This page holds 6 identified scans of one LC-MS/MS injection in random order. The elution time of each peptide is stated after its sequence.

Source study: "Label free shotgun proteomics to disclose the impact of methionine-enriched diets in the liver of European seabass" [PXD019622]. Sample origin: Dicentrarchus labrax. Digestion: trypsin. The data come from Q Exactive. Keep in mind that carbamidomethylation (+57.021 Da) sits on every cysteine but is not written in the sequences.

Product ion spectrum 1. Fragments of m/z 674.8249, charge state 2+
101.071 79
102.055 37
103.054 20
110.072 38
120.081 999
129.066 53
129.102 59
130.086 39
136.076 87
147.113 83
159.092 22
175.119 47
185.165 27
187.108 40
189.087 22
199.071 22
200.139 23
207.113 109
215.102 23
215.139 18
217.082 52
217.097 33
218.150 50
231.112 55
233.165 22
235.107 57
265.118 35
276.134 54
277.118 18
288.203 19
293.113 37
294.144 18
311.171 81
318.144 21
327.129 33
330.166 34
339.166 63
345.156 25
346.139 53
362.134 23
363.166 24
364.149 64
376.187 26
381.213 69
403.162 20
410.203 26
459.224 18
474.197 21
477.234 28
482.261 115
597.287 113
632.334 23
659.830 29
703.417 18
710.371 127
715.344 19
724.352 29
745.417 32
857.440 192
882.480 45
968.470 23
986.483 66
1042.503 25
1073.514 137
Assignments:
a2 101.071
imm(E) 102.055
imm(F) 120.081
b2 129.066
y1-18 129.102
y1-17 130.086
imm(Y) 136.076
y1 147.113
int SE-28 189.087
int SE-18 199.071
y2-18 200.139
int FS-28 207.113
int SE 217.082
int FS-18 217.097
y2 218.150
int FS 235.107
int TY 265.118
b3 276.134
int EF 277.118
int LDT 330.166
b4-18 345.156
int FSE-18 346.139
b4 363.166
int FSE 364.149
int FLD 376.187
y3 381.213
b5-18 474.197
int SEFL 477.234
y4 482.261
y5 597.287
y6 710.371
y7 857.440
y8-18 968.470
y8 986.483
y9 1073.514
Leading candidate: GAFSEFLDTYAK
Match confidence: 0.99
tR = 115.3 min

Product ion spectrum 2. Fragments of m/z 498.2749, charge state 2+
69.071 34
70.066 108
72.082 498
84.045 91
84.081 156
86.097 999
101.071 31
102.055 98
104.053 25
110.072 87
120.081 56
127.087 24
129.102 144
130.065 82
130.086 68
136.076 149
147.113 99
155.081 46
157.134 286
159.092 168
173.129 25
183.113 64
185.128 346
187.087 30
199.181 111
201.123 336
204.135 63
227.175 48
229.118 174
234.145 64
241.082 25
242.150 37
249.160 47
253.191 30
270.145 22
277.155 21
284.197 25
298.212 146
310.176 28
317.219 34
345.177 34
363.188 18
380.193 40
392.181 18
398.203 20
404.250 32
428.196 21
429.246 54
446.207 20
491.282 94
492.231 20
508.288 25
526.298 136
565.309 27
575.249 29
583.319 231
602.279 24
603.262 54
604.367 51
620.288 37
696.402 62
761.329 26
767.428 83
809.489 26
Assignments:
imm(V) 72.082
imm(E-18) 84.045
imm(K-17) 84.081
imm(L/I) 86.097
imm(E) 102.055
y1-18 129.102
y1-17 130.086
imm(Y) 136.076
y1 147.113
a2 201.123
y2 204.135
b2 229.118
int YL-28 249.160
int YL 277.155
y3 317.219
int SSLG 345.177
b3 392.181
y4 404.250
y5 491.282
y6 604.367
y7 767.428
Leading candidate: VEYLSSLGK
Match confidence: 0.99
Looks chimeric with: AILLGPPGAGK (2+), giving b2 185.128, b3 298.212, y5 429.246, y6 526.298, y7 583.319, y8 696.402, y9 809.489
tR = 59.2 min

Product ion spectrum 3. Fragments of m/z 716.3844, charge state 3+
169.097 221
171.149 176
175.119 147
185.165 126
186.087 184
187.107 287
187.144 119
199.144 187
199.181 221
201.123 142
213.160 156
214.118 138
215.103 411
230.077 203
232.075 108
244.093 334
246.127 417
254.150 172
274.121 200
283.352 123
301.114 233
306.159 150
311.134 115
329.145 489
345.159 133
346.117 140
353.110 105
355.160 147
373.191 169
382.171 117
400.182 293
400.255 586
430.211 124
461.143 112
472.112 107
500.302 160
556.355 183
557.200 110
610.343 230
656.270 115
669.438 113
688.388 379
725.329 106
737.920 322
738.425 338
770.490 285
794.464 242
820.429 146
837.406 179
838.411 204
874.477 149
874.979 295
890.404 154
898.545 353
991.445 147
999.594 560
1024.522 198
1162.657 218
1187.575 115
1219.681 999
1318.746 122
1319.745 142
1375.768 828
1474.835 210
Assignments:
int LV-28 185.165
int NA 186.087
a2 187.107
int LV 213.160
int GVG 214.118
b2 215.103
int DN 230.077
int AC 232.075
int CL-28 246.127
int PGV 254.150
int CL 274.121
int DNA 301.114
b3-18 311.134
b3 329.145
int ACL 345.159
int NAC 346.117
int CLV 373.191
b4-18 382.171
b4 400.182
y4 400.255
int CLVG 430.211
int DNAC 461.143
y9^2+ 500.302
y5 556.355
y11^2+ 610.343
b6-17 656.270
y6 669.438
y13^2+ 688.388
y14^2+ 737.920
y14^2+ isotope 738.425
y7 770.490
y15^2+ 794.464
y16^2+ 874.477
y16^2+ isotope 874.979
y8 898.545
y9 999.594
y10 1162.657
y11 1219.681
y12 1318.746
y12 isotope 1319.745
y13 1375.768
y14 1474.835
Leading candidate: VDNACLVGVGYTQTLRPGVK
Match confidence: 0.99
tR = 74.1 min

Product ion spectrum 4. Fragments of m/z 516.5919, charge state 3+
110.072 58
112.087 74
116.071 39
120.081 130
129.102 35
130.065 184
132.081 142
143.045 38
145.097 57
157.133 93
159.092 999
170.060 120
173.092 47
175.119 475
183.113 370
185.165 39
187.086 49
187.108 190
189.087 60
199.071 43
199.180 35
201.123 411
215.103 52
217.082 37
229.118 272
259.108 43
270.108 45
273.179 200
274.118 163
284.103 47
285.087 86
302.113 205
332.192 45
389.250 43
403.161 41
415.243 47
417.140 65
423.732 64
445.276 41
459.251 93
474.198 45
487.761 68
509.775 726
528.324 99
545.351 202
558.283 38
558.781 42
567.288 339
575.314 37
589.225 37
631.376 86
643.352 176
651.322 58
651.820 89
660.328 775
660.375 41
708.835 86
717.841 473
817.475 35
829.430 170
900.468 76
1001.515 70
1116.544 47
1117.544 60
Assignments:
imm(R-17) 112.087
int TA-28 145.097
imm(W) 159.092
int TA 173.092
y1 175.119
int DT-28 189.087
int DT-18 199.071
a2 201.123
int DT 217.082
b2 229.118
y4^2+ 273.179
int DW-28 274.118
int DW 302.113
int WDT 403.161
y3-17 415.243
int DWD 417.140
y6^2+ 423.732
y7^2+ 459.251
int WDTA 474.198
y8^2+ 509.775
y4-17 528.324
y4 545.351
y9-18^2+ 558.283
y9-17^2+ 558.781
y9^2+ 567.288
y5-17 643.352
y10-18^2+ 651.322
y10-17^2+ 651.820
y10^2+ 660.328
y5 660.375
y11-18^2+ 708.835
y11^2+ 717.841
y6-17 829.430
y7-17 900.468
y8-17 1001.515
y9-17 1116.544
y9-17 isotope 1117.544
Leading candidate: LDWDTAWDLTRR
Match confidence: 0.99
tR = 109.4 min

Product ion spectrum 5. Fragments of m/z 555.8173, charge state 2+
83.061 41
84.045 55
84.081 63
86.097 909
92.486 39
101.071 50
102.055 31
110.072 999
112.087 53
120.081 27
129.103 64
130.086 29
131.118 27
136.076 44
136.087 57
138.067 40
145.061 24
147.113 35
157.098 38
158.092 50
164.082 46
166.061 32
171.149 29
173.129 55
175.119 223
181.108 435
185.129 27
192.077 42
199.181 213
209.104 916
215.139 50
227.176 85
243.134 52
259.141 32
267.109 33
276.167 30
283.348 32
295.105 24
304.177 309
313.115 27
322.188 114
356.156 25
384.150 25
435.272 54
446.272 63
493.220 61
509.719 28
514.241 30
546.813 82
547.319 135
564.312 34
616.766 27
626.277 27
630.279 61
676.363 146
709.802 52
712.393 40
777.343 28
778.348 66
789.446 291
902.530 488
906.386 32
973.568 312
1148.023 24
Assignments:
imm(E-18) 84.045
imm(L/I) 86.097
imm(E) 102.055
imm(H) 110.072
imm(R-17) 112.087
y1-17 158.092
y1 175.119
a2 181.108
int AL 185.129
b2 209.104
int LE-28 215.139
int LE 243.134
y2-17 259.141
y2 276.167
b3-18 304.177
b3 322.188
b4 435.272
y4 446.272
precursor-18^2+ 546.813
y5 547.319
b5 564.312
y6 676.363
y7 789.446
y8 902.530
y9 973.568
Leading candidate: HALLETAVTR
Match confidence: 0.99
Looks chimeric with: ILEGSGAQEFHCSAR (3+), giving b2 227.176, y4 493.220, y5 630.279, y6 777.343, y7 906.386
tR = 33.6 min

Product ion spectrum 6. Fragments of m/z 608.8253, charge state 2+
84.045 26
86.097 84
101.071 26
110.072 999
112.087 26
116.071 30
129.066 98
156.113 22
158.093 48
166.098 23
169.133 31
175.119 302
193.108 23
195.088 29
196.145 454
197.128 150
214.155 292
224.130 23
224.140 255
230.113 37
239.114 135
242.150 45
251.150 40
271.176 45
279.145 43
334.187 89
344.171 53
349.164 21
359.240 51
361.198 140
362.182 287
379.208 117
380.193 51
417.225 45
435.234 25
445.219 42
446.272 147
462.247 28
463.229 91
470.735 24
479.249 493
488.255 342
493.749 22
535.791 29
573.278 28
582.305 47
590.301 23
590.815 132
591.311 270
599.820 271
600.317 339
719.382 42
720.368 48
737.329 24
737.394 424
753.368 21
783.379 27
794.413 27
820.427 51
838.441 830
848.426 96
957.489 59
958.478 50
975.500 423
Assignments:
imm(Q-17) 84.045
imm(L/I) 86.097
a1 101.071
imm(H) 110.072
imm(R-17) 112.087
y1-17 158.093
y1 175.119
a2 214.155
b2-18 224.140
int TQ 230.113
int HT 239.114
b2 242.150
int IH 251.150
y2-17 271.176
y3 359.240
b3-18 361.198
b3-17 362.182
b3 379.208
y4 446.272
b4-18 462.247
b4-17 463.229
y8-18^2+ 479.249
y8^2+ 488.255
y9-18^2+ 535.791
b5-18 590.301
precursor-18^2+ 599.820
precursor-17^2+ 600.317
y6-18 719.382
y6-17 720.368
y6 737.394
b6-18 753.368
y7-18 820.427
y7 838.441
y8-18 957.489
y8-17 958.478
y8 975.500
Leading candidate: QIHTQYSALR
Match confidence: 0.99
tR = 24.7 min